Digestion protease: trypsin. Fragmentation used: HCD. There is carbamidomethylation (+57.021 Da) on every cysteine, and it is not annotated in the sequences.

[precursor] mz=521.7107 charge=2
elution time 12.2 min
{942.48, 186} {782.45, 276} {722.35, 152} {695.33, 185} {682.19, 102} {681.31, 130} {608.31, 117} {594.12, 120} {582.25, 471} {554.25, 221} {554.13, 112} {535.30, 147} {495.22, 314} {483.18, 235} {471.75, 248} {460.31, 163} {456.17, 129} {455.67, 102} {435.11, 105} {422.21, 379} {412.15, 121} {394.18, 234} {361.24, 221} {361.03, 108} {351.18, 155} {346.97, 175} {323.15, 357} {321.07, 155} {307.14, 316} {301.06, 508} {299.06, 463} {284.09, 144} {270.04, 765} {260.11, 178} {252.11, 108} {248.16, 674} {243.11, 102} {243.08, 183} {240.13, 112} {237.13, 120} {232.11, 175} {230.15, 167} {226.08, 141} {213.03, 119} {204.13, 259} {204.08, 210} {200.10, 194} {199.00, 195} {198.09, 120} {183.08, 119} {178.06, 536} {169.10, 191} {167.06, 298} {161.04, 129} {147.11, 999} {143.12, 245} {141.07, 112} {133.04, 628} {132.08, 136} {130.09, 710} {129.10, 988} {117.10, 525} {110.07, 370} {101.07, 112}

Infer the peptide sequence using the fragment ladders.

The precursor is at m/z 521.7107, its charge is 2+, and its neutral mass is 1041.407 Da.

y ladder from the C-terminus, baseline water + proton = 19.018:
y1 147.11: +128.09 = K
y2 307.14: +160.03 = C(+57.02)
y3 394.18: +87.04 = S
y4 495.22: +101.04 = T
y5 608.31: +113.09 = L/I
y6 722.35: +114.04 = N
Delta (MH+ - last y): 320.06 = maybe C(+57.02) + C(+57.02)

With a proton (1.007) as the starting point, the b ladder from the N-terminus reads:
b2 321.07: +320.06 = maybe C(+57.02) + C(+57.02)
b3 435.11: +114.04 = N

That gives <320.06>NLTSCK; these steps do not settle the rest. Any L could be I.

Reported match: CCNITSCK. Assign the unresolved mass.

320.06 Da is C(+57.02)C(+57.02), whose residues add up to 320.061.
Total: 1041.404 Da calculated, 1041.407 Da from the precursor.

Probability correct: 99%
Ion assignments: 129.10: y1-H2O, 130.09: y1-NH3, 133.04: a1, 147.11: y1, 307.14: y2, 321.07: b2, 394.18: y3, 435.11: b3, 495.22: y4, 608.31: y5, 722.35: y6